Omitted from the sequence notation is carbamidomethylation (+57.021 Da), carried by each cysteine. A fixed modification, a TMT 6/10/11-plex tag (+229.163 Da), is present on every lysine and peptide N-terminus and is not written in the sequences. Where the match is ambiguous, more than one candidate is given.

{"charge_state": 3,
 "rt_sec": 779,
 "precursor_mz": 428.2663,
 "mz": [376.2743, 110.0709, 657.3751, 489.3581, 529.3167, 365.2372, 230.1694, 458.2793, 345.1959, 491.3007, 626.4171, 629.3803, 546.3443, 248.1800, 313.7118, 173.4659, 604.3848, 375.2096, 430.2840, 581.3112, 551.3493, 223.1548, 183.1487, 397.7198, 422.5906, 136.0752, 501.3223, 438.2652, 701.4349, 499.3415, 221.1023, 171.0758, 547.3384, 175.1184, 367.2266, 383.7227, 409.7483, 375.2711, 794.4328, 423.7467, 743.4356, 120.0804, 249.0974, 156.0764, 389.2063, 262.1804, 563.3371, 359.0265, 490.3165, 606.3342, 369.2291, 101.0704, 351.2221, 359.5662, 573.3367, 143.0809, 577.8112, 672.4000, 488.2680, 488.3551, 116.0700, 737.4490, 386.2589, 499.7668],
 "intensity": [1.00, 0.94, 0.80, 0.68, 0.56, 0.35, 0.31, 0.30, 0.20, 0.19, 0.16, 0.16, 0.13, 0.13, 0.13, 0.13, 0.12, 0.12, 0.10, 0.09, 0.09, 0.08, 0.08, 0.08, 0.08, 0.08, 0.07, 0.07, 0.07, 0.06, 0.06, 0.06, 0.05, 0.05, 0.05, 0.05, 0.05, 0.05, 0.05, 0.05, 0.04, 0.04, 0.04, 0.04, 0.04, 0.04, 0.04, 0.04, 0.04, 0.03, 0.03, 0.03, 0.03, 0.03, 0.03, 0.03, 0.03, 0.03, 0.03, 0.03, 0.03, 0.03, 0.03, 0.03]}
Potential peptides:
1. DIAQHIK	firm
Chemical formula: C52[13C]8H101N13[15N]2O15; Calculated monoisotopic mass: 1281.7811 Da; Intensity explained: 66%; Cleavages seen: 6 of 6; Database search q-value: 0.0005; From protein: Dynein light chain (CTHT_0058240, G0SCS3); Protein's organism: Chaetomium thermophilum
Interpreted peaks: 101.0704 (Q immonium), 110.0709 (H immonium), 230.1694 (tag ion), 313.7118 (y3^2), 345.1959 (b1), 369.2291 (y4-NH3^2), 376.2743 (y1), 389.2063 (b5-NH3^2), 397.7198 (b5^2), 422.5906 (precursor-NH3^3), 430.2840 (a2), 458.2793 (b2), 489.3581 (y2), 501.3223 (a3), 529.3167 (b3), 626.4171 (y3), 629.3803 (a4), 657.3751 (b4), 737.4490 (y4-NH3), 794.4328 (b5)

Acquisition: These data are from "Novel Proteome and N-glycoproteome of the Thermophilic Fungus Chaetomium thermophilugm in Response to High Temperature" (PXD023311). Sample from Thermochaetoides thermophila. Sample details: strain: CGMCC 3.17990; material: mycelium; medium: CCM medium; time: 3 days growth; temperature: 30, 50 and 55 °C mixed in one TMT set; fraction: 7. The peptides result from digestion with trypsin. The mass spectrometer used was Q Exactive Plus, with HCD as the fragmentation method.